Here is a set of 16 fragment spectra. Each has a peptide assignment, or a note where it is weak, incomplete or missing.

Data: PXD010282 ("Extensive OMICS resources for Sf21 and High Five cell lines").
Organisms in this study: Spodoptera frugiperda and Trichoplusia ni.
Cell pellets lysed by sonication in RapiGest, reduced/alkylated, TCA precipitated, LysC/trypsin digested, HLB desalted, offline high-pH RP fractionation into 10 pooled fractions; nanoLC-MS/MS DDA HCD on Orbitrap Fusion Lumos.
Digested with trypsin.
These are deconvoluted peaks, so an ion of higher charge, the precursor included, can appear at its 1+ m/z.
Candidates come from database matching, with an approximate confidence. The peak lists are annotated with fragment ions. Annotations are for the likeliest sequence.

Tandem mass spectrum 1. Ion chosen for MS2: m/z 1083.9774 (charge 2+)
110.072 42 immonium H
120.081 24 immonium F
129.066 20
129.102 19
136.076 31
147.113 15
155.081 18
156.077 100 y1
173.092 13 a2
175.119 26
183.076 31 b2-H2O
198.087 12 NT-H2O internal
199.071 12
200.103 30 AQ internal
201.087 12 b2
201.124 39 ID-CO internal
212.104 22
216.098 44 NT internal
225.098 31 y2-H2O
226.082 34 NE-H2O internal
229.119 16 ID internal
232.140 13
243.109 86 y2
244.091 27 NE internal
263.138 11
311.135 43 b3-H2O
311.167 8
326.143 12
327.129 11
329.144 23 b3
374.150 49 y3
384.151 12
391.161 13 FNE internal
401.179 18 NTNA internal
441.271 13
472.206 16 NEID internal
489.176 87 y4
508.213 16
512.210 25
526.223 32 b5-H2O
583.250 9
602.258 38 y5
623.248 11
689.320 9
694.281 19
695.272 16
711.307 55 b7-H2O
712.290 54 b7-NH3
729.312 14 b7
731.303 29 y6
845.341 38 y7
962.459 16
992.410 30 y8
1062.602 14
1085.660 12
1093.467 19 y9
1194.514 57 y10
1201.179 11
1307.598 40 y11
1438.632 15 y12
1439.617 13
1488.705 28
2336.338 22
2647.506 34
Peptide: EAQNTNAMLTTFNEIDMSH
Confidence in the match: confident, 99%
Bonds covered: 14 of 18

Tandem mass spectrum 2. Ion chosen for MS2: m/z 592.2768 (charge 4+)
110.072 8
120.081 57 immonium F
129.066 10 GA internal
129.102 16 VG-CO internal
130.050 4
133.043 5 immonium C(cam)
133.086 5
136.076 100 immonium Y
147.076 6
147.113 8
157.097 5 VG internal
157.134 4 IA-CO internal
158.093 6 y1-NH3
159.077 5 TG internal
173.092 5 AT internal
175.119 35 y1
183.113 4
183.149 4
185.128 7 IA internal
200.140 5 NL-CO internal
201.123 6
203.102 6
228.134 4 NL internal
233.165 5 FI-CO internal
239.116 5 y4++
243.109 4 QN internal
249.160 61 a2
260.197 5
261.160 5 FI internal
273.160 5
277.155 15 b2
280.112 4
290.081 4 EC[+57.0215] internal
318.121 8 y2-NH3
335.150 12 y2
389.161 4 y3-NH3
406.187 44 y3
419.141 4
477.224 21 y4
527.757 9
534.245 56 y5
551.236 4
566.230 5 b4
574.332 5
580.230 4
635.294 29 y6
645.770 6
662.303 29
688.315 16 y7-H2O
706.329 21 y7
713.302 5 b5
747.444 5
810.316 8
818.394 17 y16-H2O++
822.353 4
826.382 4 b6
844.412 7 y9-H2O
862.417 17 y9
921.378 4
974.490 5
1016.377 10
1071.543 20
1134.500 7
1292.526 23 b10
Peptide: YIEC[+57.0215]FIAEQNLVGVATGAAC[+57.0215]R and an aluminium ion in place of three protons (+23.958 Da), position not fixed by the fragments
Confidence in the match: fairly confident, 90%

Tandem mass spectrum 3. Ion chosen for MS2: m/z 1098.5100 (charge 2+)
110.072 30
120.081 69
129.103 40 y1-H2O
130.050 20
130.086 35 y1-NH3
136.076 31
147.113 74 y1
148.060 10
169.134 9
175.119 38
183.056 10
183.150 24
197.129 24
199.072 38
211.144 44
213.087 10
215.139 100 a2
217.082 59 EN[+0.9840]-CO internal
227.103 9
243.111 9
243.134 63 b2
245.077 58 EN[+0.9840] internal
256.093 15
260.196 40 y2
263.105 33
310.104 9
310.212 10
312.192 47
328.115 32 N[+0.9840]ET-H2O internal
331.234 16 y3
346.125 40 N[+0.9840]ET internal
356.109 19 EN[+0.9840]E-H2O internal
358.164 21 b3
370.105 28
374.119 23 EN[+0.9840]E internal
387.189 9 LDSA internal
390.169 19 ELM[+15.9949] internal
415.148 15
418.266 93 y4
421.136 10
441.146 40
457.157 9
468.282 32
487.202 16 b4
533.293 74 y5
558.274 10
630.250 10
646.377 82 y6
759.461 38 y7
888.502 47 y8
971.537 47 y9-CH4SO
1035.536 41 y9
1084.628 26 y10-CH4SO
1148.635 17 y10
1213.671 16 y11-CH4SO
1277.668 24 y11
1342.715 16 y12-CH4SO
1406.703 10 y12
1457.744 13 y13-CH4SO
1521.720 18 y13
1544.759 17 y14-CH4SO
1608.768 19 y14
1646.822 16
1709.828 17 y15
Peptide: LEN[+0.9840]ETSDEELM[+15.9949]EILDSAIK
Confidence in the match: confident, 99%
Bonds covered: 17 of 18

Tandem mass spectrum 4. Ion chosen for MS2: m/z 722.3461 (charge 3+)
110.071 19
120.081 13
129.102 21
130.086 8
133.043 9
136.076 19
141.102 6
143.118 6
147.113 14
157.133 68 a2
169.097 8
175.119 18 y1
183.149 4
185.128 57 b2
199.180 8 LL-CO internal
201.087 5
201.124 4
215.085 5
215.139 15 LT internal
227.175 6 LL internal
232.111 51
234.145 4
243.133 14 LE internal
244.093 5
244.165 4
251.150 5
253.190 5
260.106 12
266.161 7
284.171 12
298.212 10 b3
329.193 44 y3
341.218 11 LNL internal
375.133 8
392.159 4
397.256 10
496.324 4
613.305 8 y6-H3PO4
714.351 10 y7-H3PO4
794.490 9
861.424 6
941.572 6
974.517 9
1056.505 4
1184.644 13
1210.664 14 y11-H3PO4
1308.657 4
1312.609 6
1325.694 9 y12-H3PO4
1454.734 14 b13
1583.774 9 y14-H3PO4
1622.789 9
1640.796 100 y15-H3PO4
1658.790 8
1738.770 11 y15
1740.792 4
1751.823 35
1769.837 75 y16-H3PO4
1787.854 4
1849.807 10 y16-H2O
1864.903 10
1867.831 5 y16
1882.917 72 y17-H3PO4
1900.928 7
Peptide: ALLEGEEDRLNLTSQS[+79.9663]PGR
Confidence in the match: leaning, 70%
Not ruled out: ALLEGEEDRLNLTS[+79.9663]QSPGR (doubtful, 20%); ALLEGEEDRLNLT[+79.9663]SQSPGR (doubtful, 5%)
The fragments leave the site open.

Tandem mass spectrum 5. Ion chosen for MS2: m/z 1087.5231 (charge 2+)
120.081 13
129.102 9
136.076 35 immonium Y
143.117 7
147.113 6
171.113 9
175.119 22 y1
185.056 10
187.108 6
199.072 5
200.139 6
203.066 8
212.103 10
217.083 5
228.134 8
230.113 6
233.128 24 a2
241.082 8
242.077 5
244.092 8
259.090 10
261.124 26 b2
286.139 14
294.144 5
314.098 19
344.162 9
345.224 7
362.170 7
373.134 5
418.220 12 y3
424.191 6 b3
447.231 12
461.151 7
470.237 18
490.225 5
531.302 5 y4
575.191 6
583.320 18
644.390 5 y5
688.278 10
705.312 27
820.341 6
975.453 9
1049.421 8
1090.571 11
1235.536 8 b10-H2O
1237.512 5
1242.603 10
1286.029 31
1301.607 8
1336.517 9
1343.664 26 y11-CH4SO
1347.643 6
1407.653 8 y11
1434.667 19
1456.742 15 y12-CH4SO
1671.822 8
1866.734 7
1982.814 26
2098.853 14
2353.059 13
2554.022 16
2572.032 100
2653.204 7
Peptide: YPYTQLTEEQM[+15.9949]ELLGWR isolated at M+1
Confidence in the match: leaning, 80%

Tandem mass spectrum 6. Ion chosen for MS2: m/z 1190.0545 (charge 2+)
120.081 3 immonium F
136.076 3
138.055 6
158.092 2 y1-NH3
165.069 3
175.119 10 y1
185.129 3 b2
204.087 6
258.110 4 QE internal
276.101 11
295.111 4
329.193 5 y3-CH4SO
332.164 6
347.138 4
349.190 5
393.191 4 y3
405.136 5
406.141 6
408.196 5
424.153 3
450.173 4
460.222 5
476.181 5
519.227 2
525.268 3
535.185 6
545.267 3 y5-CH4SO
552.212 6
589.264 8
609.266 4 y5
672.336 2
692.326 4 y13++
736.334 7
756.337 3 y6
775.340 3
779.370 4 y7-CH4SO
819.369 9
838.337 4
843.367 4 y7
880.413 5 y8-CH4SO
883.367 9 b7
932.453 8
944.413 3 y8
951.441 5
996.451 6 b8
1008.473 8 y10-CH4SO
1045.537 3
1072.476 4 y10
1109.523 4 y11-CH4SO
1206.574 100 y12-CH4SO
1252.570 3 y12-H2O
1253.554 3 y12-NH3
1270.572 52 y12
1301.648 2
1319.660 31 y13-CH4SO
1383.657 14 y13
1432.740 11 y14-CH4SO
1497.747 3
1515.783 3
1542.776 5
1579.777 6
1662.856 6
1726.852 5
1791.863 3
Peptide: LAMQEFM[+31.9898]ILPTGATSFSEAM[+15.9949]R
Confidence in the match: tentative, 60%
Not ruled out: LAM[+31.9898]QEFMILPTGATSFSEAM[+15.9949]R (doubtful, 30%)
The fragments leave the site open.

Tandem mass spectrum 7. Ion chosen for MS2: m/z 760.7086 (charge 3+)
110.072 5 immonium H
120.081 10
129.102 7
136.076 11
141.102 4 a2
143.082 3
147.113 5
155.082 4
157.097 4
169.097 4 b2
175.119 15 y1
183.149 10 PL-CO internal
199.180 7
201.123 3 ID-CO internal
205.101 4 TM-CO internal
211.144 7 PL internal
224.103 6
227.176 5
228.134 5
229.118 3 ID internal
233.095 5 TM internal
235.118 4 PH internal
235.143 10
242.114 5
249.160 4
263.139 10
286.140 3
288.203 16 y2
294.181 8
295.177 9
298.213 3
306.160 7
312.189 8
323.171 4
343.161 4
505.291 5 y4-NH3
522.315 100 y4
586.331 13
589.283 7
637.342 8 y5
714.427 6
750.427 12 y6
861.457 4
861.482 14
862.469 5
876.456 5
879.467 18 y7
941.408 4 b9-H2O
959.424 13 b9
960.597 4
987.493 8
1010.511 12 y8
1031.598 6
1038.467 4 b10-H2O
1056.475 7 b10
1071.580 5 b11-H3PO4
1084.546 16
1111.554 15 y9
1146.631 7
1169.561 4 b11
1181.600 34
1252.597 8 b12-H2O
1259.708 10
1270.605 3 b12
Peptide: APES[+79.9663]PKPTAPLTMEIDPHLR
Confidence in the match: fairly confident, 85%
Bonds covered: 11 of 19

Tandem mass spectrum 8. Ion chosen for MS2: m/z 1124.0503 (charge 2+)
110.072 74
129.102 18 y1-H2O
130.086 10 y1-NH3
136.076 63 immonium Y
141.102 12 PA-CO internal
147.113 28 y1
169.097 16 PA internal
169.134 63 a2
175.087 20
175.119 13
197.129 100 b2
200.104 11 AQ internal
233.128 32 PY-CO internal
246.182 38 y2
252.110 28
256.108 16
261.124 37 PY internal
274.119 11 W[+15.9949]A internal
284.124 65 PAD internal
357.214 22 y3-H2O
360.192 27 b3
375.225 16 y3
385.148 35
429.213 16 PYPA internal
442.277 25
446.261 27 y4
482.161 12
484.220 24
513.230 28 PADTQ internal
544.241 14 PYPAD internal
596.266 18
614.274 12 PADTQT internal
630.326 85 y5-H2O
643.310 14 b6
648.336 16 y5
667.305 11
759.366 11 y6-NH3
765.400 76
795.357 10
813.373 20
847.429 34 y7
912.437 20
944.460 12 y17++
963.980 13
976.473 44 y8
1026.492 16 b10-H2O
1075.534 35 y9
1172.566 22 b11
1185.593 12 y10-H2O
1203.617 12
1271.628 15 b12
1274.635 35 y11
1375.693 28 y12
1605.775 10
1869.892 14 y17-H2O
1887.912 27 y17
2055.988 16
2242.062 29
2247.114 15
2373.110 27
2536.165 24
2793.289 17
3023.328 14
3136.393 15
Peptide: VPYPADTQTAQVEAQW[+15.9949]AEVK
Confidence in the match: fairly confident, 90%
Bonds covered: 13 of 19
Species: Spodoptera frugiperda

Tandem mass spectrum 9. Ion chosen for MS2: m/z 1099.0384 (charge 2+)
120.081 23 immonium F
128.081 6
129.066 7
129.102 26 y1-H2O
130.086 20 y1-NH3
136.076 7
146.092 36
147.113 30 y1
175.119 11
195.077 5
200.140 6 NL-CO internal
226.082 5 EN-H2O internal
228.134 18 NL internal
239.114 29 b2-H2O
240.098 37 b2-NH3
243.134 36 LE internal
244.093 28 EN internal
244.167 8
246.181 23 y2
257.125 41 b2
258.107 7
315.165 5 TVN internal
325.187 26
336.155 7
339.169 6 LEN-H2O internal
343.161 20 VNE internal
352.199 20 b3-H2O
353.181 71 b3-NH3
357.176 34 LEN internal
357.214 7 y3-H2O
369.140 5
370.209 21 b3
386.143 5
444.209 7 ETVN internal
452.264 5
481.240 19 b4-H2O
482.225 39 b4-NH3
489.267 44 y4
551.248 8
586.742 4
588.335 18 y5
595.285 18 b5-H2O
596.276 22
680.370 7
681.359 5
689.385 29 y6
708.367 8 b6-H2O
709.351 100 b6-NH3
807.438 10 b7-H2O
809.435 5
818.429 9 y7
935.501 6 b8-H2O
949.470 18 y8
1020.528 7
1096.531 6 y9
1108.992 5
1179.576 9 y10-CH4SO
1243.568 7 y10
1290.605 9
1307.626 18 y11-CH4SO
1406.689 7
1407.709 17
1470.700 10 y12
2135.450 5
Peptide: QQLENLVQM[+15.9949]FMETVNEVK isolated at M+1
Confidence in the match: confident, 99%
Bonds covered: 12 of 17
Species: Spodoptera frugiperda

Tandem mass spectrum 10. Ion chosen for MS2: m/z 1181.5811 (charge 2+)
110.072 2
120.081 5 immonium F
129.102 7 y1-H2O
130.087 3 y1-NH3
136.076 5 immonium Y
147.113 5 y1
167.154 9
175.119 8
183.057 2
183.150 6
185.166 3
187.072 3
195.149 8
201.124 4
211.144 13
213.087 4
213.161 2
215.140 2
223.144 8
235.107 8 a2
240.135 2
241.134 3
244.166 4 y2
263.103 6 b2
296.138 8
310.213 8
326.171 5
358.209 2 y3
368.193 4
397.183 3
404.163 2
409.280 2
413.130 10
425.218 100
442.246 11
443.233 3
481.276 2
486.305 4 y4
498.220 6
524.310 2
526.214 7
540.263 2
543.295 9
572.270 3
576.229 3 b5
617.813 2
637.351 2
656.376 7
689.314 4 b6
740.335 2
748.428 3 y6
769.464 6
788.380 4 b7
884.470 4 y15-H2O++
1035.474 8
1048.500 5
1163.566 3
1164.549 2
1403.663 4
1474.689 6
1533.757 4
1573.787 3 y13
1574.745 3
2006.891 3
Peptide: DFTDPLVVAYYDVDYVKNPK isolated at M+1
Confidence in the match: fairly confident, 90%
Bonds covered: 9 of 19

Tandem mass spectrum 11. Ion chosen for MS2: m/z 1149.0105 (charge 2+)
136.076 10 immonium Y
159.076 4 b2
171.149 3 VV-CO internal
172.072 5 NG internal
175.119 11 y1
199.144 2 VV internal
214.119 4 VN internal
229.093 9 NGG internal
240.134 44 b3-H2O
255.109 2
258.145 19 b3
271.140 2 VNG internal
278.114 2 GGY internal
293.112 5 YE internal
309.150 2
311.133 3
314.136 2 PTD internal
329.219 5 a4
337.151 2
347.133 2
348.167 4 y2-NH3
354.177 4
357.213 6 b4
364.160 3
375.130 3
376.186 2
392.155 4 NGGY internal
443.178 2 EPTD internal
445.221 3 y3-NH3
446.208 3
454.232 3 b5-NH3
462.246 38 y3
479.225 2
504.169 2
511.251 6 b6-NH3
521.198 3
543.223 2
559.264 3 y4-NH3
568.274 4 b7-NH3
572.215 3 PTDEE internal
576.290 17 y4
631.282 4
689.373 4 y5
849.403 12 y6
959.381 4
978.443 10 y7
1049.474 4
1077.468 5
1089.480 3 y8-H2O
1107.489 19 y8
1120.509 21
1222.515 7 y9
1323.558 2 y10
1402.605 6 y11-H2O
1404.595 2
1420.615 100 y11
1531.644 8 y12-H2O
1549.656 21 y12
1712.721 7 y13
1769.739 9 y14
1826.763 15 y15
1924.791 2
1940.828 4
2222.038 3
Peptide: ASVVNGGYEPTDEEC[+57.0215]LNPW[+3.9949]R
Confidence in the match: fairly confident, 90%
Bonds covered: 17 of 19
Species: Spodoptera frugiperda

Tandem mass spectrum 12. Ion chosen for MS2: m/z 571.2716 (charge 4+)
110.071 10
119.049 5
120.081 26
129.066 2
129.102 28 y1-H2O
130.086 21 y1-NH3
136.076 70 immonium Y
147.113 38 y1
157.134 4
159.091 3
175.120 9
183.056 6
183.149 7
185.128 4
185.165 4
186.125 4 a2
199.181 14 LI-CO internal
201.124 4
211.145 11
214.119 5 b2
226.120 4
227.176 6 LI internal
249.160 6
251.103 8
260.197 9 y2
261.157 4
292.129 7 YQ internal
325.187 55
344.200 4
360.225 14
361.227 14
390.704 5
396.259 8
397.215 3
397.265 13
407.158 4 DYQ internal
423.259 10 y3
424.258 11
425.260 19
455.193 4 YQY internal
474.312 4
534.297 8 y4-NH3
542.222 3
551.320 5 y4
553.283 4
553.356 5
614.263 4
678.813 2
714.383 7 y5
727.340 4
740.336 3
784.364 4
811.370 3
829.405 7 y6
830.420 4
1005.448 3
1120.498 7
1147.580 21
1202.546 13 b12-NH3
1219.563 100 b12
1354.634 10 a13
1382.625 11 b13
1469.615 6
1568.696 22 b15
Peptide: VNDLILLGNGGDYADYQYLK and a calcium ion in place of two protons (+37.947 Da), position not fixed by the fragments
Confidence in the match: tentative, 40%

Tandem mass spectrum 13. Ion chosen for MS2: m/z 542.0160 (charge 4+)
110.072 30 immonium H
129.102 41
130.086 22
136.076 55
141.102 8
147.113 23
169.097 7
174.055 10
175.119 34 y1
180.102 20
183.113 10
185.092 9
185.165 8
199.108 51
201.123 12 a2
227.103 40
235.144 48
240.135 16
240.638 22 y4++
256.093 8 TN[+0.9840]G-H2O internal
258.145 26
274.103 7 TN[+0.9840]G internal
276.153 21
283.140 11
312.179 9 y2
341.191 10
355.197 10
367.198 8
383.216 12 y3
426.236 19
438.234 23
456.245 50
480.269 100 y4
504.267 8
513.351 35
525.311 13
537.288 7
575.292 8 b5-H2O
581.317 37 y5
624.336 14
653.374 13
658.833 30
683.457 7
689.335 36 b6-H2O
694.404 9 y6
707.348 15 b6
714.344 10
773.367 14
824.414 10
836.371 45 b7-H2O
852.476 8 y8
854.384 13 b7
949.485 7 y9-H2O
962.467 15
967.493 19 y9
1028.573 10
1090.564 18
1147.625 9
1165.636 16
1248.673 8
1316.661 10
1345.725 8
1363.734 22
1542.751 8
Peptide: EVNHLNM[+15.9949]AATTN[+0.9840]GTLTPAHR
Confidence in the match: fairly confident, 90%
Bonds covered: 10 of 19
Species: Spodoptera frugiperda

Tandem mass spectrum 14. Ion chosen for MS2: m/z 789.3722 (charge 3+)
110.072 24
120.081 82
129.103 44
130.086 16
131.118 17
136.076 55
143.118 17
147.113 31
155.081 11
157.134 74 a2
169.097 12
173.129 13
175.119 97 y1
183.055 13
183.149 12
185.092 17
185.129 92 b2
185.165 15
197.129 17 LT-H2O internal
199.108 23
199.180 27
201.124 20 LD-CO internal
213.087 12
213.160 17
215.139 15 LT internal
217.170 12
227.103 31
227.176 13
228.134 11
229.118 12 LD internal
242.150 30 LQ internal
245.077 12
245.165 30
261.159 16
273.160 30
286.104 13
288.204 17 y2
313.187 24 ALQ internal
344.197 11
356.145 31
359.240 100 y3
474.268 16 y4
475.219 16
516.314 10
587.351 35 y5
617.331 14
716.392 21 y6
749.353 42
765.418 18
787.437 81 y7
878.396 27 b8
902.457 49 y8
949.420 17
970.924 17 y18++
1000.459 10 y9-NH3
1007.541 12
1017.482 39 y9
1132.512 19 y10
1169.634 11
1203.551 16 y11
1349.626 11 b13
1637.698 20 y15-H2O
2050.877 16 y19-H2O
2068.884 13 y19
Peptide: LALQAVDEALTADDDAELDALR + a calcium ion in place of two protons (+37.947 Da) (site open)
Confidence in the match: fairly confident, 90%

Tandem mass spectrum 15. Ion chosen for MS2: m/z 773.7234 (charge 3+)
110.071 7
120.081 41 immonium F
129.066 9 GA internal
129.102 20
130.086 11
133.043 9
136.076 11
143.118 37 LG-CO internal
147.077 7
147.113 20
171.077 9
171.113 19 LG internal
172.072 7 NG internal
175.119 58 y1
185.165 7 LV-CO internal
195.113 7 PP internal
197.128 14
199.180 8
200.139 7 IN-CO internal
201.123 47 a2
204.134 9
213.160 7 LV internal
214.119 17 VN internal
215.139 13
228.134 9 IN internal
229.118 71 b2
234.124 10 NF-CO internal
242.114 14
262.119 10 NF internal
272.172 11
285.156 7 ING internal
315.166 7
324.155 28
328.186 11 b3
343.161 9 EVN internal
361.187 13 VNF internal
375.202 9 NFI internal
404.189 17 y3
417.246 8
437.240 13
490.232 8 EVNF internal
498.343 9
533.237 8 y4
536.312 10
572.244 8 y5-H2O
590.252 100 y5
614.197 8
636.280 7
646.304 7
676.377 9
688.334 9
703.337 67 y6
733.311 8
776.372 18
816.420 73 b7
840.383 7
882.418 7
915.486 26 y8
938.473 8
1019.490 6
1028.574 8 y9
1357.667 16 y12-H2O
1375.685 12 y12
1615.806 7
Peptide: VEVNFINGAPPELVLLGENDR + an aluminium ion in place of three protons (+23.958 Da) (site open)
Confidence in the match: fairly confident, 90%
Species: Spodoptera frugiperda

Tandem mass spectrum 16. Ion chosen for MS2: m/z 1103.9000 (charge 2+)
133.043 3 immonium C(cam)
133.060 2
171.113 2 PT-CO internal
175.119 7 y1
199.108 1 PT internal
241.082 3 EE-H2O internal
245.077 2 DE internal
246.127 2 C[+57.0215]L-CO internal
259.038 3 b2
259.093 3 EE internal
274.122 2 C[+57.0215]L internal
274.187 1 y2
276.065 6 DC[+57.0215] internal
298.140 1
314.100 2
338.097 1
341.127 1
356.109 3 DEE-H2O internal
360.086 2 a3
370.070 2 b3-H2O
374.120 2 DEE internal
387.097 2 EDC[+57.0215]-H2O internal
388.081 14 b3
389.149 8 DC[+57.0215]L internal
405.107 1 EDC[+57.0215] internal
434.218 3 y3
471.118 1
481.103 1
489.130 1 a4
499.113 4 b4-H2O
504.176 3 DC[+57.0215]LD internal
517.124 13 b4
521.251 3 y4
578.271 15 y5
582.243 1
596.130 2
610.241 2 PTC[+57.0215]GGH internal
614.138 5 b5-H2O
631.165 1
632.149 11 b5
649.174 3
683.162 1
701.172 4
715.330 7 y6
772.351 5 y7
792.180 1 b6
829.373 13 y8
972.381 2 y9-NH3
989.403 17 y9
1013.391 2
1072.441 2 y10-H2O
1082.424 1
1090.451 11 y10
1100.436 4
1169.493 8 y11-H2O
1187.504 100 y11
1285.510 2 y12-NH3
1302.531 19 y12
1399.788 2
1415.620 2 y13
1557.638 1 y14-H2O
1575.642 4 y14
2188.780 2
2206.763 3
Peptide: C[+39.9949]DEEDC[+57.0215]LDPTC[+57.0215]GGHGSC[+57.0215]VR
Confidence in the match: leaning, 75%